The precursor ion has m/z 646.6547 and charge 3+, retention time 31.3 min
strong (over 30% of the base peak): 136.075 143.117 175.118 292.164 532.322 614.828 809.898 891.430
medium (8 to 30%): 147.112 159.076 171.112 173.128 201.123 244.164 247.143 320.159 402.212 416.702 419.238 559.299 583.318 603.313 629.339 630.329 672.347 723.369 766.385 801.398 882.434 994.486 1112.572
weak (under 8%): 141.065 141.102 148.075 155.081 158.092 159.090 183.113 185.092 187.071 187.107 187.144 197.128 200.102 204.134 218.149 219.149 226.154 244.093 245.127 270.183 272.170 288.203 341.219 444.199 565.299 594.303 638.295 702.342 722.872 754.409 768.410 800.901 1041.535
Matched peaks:
| m/z | ion |
|---|---|
| 136.075 | Y immonium |
| 141.065 | SA-18 internal |
| 143.117 | VA-28 internal |
| 158.092 | y1-17 |
| 159.076 | SA internal |
| 171.112 | VA internal |
| 175.118 | y1 |
| 185.092 | PS internal |
| 200.102 | AQ internal |
| 292.164 | a2 |
| 320.159 | b2 |
| 565.299 | y10(2+) |
| 614.828 | y11(2+) |
| 629.339 | y6 |
| 672.347 | y12(2+) |
| 722.872 | y13(2+) |
| 766.385 | y14(2+) |
| 768.410 | y7-17 |
| 800.901 | y15-18(2+) |
| 801.398 | y15-17(2+) |
| 809.898 | y15(2+) |
| 882.434 | b16(2+) |
| 891.430 | y16(2+) |
| 1041.535 | y9-17 |
| 1112.572 | y10-17 |
Proposed peptide: (cam)-VYSSTDVAC(cam)LRPSAQAR (prob. 80%) / something else (prob. 20%)

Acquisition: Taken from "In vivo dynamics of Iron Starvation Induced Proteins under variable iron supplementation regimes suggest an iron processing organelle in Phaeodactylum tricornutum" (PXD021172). This sample is of Phaeodactylum tricornutum origin. The sample: material: cells. Enzyme used for proteolysis: trypsin. Tandem mass spectra were obtained on Q Exactive Plus.